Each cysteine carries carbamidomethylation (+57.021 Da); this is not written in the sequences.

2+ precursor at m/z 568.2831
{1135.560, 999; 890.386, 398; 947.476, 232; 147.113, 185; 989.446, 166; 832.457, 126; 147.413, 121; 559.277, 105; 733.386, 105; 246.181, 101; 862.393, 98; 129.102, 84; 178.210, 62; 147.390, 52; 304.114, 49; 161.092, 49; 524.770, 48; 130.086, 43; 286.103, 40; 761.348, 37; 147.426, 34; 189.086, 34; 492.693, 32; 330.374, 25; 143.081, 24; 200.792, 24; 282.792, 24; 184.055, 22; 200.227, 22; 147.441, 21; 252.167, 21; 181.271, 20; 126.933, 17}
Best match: STDVSRDEVK, probability 99%
Mods: none | Theoretical neutral mass: 1134.5517 Da | Precursor mass error: -0.0 ppm | Matched intensity: 85% | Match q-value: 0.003 | Observed mass: 1134.552 Da | Peptide ends: one end was not made by the enzyme | Stretches of unproven order: S5-D7
Explained peaks: 129.102: y1-H2O; 130.086: y1-NH3; 147.113: y1; 161.092: a2; 189.086: b2; 246.181: y2; 286.103: b3-H2O; 304.114: b3; 524.770: y9^2; 559.277: p-H2O^2; 733.386: y6; 761.348: b7; 832.457: y7; 862.393: a8; 890.386: b8; 947.476: y8; 989.446: b9; 1135.560: p

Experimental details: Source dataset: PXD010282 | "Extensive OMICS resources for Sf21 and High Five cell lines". Organisms in this study: Spodoptera frugiperda and Trichoplusia ni. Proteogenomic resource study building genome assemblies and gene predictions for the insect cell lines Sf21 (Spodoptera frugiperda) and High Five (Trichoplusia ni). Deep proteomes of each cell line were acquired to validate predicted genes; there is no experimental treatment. The sample: strain: High Five; material: cells; extract: tryptic peptides, high pH reversed-phase prefractionated; method: MaxQuant Andromeda peak list, HCD FTMS. Protease used: trypsin. Fragment peaks have been charge-reduced to 1+ wherever their charge could be determined.